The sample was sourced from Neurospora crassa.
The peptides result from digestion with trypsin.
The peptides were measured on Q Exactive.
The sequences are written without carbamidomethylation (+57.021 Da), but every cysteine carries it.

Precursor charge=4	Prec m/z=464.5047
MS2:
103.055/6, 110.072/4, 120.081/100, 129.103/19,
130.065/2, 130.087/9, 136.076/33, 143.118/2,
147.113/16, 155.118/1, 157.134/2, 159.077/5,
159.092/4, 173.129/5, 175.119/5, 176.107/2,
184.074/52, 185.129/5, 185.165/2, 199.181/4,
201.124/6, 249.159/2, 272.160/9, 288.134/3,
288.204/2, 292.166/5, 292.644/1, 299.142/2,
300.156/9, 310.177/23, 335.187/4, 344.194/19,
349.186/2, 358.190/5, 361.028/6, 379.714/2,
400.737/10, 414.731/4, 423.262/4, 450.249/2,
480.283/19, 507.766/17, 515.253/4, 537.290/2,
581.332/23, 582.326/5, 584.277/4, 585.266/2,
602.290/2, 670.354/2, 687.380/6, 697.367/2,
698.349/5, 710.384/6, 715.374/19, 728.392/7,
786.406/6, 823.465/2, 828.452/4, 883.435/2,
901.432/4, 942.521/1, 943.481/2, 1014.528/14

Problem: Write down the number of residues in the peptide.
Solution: Peptide length = 16 residues.

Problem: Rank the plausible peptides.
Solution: KRDDSIIADLFTGLYK
Reliability: 99%

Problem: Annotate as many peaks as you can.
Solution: immonium F at 120.08, y1-H2O at 129.10, y1-NH3 at 130.09, immonium Y at 136.08, y1 at 147.11, int(IA-CO) at 157.13, int(TG) at 159.08, int(SI-CO) at 173.13, int(IA) at 185.13, int(SI) at 201.12, int(TGL) at 272.16, y2-H2O at 292.17, b5-H2O^2 at 292.64, int(IAD) at 300.16, y2 at 310.18, b6-H2O^2 at 349.19, b6^2 at 358.19, b7^2 at 414.73, y3 at 423.26, b8^2 at 450.25, y4 at 480.28, b9^2 at 507.77, b4 at 515.25, y5 at 581.33, b5-H2O at 584.28, b5-NH3 at 585.27, b5 at 602.29, a6 at 687.38, b6-H2O at 697.37, b6-NH3 at 698.35, y6-H2O at 710.38, b6 at 715.37, y6 at 728.39, y7-H2O at 823.47, b7 at 828.45, b9 at 1014.53

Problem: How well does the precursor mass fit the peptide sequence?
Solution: We calculate m/z 464.5045, so the error is +0.5 ppm.

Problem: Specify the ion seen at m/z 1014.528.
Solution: For m/z 1014.528, the assignment is b9: the first 9 residues (KRDDSIIAD), charge 1+.

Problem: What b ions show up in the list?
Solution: b4, b5, b6, b7, b8 and b9.

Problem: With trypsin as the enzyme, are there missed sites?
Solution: Missed cleavages: 2; C-terminal to K1 and R2.